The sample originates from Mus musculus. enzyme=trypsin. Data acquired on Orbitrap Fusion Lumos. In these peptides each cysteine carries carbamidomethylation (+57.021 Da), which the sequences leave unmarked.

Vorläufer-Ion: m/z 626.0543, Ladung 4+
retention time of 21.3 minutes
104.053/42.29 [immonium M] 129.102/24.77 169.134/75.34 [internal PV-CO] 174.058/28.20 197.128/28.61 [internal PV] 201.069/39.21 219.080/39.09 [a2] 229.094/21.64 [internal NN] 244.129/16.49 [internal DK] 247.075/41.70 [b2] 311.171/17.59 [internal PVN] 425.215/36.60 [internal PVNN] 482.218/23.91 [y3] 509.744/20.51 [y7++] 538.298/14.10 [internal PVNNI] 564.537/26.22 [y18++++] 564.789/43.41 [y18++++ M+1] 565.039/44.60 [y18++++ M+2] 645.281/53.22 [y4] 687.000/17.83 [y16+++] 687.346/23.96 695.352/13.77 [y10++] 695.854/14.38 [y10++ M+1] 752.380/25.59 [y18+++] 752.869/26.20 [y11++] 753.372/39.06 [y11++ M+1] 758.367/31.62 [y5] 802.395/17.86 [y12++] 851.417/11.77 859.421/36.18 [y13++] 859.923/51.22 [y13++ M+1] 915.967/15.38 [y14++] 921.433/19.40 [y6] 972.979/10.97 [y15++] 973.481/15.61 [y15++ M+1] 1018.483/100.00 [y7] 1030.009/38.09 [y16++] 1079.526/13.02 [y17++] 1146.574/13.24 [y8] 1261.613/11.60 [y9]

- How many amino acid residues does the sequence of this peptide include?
  It contains 20 residues.

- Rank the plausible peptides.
  MDPVNNINVDKDKPYLYCFR - 0.99